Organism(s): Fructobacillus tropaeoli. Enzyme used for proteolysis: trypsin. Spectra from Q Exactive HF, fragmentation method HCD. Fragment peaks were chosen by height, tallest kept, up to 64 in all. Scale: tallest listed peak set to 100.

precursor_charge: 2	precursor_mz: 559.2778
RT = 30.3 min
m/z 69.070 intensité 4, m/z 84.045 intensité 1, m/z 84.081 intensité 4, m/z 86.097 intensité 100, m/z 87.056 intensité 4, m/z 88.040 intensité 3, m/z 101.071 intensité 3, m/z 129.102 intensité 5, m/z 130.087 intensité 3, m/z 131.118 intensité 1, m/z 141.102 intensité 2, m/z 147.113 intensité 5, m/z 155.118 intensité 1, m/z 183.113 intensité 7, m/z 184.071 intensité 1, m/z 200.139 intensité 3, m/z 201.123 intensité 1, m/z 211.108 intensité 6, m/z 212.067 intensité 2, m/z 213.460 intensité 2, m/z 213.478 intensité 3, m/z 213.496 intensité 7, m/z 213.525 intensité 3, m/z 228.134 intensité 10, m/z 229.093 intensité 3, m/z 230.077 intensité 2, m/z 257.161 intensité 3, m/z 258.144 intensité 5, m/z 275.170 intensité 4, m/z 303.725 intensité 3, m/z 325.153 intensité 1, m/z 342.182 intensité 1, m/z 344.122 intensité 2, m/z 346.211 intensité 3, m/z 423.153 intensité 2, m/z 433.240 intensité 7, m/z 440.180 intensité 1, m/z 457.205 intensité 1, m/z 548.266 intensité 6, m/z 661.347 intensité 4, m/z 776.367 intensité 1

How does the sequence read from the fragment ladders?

The 2+ precursor ion, m/z 559.2778, has neutral mass 1116.541 Da.

y ions read from the C-terminal end; the starting point is water plus a proton (19.018):
y1 147.113: +128.095 = K
y2 275.170: +128.057 = Q
y3 346.211: +71.041 = A
y4 433.240: +87.029 = S
y5 548.266: +115.026 = D
y6 661.347: +113.081 = L/I
y7 776.367: +115.020 = D
Final y -> MH+: 341.18 = an open gap

The b series is read from the N-terminus and starts from a proton (1.007):
b2 228.134: +227.127 = possibly A + R, or L/I + N, or Q + V (order not shown)
b3 342.182: +114.048 = N
b4 457.205: +115.023 = D

From these steps alone: <227.127>NDLDSAQK. L is written for L/I.

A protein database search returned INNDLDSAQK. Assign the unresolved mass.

IN weighs 227.127, for the gap of 227.127.
Peptide mass: 1116.541 Da (calculated).

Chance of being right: 0.99
Annotated peaks: 84.045 [immonium Q-NH3], 84.081 [immonium K-NH3], 86.097 [immonium L/I], 87.056 [immonium N], 88.040 [immonium D], 101.071 [immonium Q], 129.102 [y1-H2O], 130.087 [y1-NH3], 147.113 [y1], 200.139 [a2], 211.108 [b2-NH3], 228.134 [b2], 229.093 [int. NN], 230.077 [int. ND], 257.161 [y2-H2O], 258.144 [y2-NH3], 275.170 [y2], 325.153 [b3-NH3], 342.182 [b3], 344.122 [int. NND], 346.211 [y3], 433.240 [y4], 440.180 [b4-NH3], 457.205 [b4], 548.266 [y5], 661.347 [y6], 776.367 [y7]